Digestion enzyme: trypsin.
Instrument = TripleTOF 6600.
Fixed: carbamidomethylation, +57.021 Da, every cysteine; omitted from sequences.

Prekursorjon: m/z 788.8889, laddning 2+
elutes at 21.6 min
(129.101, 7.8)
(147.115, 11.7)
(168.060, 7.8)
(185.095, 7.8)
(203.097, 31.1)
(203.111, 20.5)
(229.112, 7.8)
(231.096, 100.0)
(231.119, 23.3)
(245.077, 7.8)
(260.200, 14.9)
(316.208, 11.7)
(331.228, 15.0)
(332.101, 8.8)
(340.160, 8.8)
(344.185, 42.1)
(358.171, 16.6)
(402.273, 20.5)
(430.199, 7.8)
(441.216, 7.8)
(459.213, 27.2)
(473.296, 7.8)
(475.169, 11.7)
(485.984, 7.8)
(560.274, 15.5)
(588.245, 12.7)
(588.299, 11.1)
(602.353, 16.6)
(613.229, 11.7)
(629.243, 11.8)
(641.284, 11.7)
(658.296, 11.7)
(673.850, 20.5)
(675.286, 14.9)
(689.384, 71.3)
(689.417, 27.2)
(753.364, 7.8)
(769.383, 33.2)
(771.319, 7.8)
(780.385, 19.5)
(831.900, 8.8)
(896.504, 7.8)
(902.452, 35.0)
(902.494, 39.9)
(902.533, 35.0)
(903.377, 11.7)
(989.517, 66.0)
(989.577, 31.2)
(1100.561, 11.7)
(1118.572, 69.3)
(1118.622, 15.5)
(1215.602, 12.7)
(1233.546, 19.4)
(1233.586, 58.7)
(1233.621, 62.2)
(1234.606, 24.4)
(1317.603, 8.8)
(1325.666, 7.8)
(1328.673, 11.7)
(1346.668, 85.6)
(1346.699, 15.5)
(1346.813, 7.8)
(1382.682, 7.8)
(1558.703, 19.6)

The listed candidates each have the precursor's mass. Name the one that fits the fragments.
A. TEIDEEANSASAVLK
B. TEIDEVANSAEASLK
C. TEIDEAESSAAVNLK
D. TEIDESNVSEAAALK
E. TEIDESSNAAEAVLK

The answer is D, TEIDESNVSEAAALK. Totals of matched b and y ions: 12 for A, 12 for B, 12 for C, 18 for D and 14 for E.

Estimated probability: 0.99
Identified fragments: 147.115 is y1; 231.096 is b2; 245.077 is DE internal; 260.200 is y2; 331.228 is y3; 344.185 is b3; 402.273 is y4; 459.213 is b4; 588.245 is b5; 602.353 is y6; 673.850 is y13²⁺; 675.286 is b6; 689.384 is y7; 771.319 is b7-H2O; 780.385 is p-NH3²⁺; 902.494 is y9; 989.517 is y10; 1100.561 is y11-H2O; 1118.572 is y11; 1215.602 is y12-H2O; 1233.586 is y12; 1317.603 is b13; 1328.673 is y13-H2O; 1346.668 is y13